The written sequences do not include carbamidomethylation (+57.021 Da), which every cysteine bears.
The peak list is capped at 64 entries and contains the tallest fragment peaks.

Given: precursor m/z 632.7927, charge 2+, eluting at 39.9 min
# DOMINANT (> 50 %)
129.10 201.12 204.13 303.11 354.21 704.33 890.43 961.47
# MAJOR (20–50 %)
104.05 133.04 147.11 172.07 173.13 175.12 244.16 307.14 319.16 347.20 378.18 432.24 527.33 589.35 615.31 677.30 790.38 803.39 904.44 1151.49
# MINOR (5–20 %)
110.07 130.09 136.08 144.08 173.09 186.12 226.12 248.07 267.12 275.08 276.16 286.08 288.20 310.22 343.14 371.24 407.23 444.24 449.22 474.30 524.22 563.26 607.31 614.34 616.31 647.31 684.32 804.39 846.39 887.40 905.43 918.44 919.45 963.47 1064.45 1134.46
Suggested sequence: VTCNLNNAACK
Match confidence: very high
Could also be: n/a
PTMs: only the fixed ones; Calculated mass: 1263.5700 Da; Precursor mass error: +0.7 ppm; Cleavages seen: 9 of 10; Residues the ladder does not order: V1-T2
Marked peaks:
ion	m/z
y1-H2O	129.10
int(AAC)	303.11
b2	201.12
a2	173.13
y6	677.30
y1	147.11
y8	904.44
y2	307.14
immonium C(cam)	133.04
y3	378.18
y7	790.38
y5	563.26
y1-NH3	130.09
y9	1064.45
b3-H2O	343.14
y4	449.22
b6-H2O	684.32
b8	887.40
y9-NH3++	524.22

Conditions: The digest was prepared with trypsin. Spectra were acquired on Q Exactive.